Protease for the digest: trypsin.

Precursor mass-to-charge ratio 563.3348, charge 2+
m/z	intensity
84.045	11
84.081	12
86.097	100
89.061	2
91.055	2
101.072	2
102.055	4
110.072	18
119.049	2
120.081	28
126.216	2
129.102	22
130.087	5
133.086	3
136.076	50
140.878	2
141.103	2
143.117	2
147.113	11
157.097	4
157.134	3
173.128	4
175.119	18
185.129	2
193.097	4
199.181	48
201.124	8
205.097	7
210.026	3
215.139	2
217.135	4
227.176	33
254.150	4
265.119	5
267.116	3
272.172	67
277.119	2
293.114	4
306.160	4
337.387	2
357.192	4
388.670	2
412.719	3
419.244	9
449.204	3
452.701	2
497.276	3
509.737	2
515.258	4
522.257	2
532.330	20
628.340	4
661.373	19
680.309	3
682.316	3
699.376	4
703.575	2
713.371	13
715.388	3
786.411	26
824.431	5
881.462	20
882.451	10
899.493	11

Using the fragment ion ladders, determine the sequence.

The precursor m/z of 563.3348 at charge 2+ translates to a neutral mass of 1124.655 Da.

y ladder as read from the C-terminus, with water plus a proton (19.018) as the base:
y1 175.119: +156.101 = R
y2 272.172: +97.053 = P
y4 515.258: +243.086 = perhaps D + Q, or E + N, or G + W (order unknown)
y5 628.340: +113.082 = L/I
y6 699.376: +71.036 = A
y7 786.411: +87.035 = S
y8 899.493: +113.082 = L/I
From the final y ion to the full peptide (MH+): 226.17 = a gap consistent with L/I + L/I

These steps get as far as [226.17 Da]LSAL[243.086 Da]PR, leaving the gaps open. Any L could be I.

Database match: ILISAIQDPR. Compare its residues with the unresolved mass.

226.17 Da is IL, whose residues add up to 226.168.
243.086 Da is QD, whose residues add up to 243.086.
The peptide's calculated mass is 1124.655 Da.

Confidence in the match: near certain
Marked peaks: 86.097 L/I immonium, 272.172 y2, 199.181 a2, 227.176 b2, 786.411 y7, 175.119 y1, 84.045 Q-NH3 immonium, 899.493 y8, 201.124 int. IS, 306.160 y5-NH3²⁺, 628.340 y5, 515.258 y4, 173.128 int. IS-CO, 699.376 y6, 157.134 int. AI-CO, 101.072 Q immonium, 185.129 int. AI